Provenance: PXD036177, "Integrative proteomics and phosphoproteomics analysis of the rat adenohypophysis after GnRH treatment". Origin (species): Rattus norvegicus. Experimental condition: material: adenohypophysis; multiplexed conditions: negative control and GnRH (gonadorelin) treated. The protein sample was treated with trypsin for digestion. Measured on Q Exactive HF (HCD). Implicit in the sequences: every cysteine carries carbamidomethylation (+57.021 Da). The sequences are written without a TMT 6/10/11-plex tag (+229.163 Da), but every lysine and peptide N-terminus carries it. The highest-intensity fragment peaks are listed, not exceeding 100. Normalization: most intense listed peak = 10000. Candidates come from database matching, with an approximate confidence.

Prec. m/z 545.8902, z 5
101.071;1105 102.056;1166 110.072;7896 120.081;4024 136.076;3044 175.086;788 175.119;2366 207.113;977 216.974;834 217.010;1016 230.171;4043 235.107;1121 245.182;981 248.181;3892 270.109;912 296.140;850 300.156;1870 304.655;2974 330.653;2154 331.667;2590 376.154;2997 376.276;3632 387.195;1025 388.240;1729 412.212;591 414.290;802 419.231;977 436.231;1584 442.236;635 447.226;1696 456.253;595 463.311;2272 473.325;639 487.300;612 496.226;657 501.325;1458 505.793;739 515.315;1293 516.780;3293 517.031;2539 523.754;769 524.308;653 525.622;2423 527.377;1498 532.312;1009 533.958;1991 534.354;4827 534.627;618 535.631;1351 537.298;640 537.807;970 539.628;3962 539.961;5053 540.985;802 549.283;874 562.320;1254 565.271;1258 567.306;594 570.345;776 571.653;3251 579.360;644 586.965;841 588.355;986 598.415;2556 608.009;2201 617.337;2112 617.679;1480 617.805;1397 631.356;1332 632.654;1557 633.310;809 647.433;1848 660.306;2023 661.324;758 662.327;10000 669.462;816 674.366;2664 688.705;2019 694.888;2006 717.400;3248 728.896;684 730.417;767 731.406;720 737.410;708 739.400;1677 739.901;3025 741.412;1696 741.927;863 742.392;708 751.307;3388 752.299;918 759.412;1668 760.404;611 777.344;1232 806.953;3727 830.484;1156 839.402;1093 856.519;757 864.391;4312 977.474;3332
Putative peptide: ASLSELHCDKLHVDPENFR (prob. 99%)
PTMs: only the fixed ones | Error: +3.2 ppm | Intensity explained: 31% | Cleavages seen: 13 of 18 | Measured neutral mass: 2724.415 Da | Cleavage: one end was not made by the enzyme
Peaks accounted for:
y1	175.119
y3	436.231
y4	565.271
y5	662.327
y5(2+)	331.667
y12(3+)	586.965
y13(3+)	632.654
b2	388.240
b3	501.325
b4	588.355
b5	717.400
b6	830.484
b10(3+)	533.958
b11(3+)	571.653
b12(3+)	617.337
b14(3+)	688.705
b4-H2O	570.345
a3	473.325
imm E	102.056
imm H	110.072
imm F	120.081
cleaved tag	230.171